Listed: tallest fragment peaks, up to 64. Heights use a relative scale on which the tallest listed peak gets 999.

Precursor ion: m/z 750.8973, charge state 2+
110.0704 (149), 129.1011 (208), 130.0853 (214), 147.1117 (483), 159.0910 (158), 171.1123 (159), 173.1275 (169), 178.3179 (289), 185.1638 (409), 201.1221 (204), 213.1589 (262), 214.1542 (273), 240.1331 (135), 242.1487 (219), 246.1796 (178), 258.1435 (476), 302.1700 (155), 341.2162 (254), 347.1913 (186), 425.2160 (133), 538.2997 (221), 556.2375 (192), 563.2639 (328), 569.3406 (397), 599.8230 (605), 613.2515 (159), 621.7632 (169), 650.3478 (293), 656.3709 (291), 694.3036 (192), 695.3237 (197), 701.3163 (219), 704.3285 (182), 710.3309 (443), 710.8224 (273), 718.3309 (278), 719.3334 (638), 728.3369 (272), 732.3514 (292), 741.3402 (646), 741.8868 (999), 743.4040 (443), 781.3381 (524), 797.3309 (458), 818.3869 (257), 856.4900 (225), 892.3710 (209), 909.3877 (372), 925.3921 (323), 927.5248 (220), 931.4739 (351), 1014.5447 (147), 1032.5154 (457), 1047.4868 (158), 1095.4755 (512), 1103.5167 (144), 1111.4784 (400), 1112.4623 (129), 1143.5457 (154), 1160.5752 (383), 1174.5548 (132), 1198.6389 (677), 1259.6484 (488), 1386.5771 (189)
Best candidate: QLVQTLEENDALK (prob. 0.99)
PTMs: none; Calculated monoisotopic mass: 1499.7831 Da; Share of listed intensity explained: 24%; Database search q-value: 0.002; Neutral mass: 1499.780 Da
Matched peaks:
| m/z | ion |
|---|---|
| 741.8868 | precursor-18^2 |
| 1259.6484 | y11 |
| 147.1117 | y1 |
| 1032.5154 | y9 |
| 1160.5752 | y10 |
| 931.4739 | y8 |
| 214.1542 | a2 |
| 818.3869 | y7 |
| 341.2162 | b3 |
| 242.1487 | b2 |
| 130.0853 | y1-17 |
| 129.1011 | y1-18 |
| 1143.5457 | y10-17 |

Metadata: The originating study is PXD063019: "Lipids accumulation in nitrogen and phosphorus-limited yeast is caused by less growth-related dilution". Organisms in this study: Yarrowia lipolytica and Rhodotorula toruloides. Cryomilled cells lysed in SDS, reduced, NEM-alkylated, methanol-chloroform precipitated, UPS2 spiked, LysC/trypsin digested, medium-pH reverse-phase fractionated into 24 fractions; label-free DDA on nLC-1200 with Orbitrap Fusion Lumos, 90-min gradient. The protein sample was treated with trypsin for digestion. The experiment used HCD for fragmentation.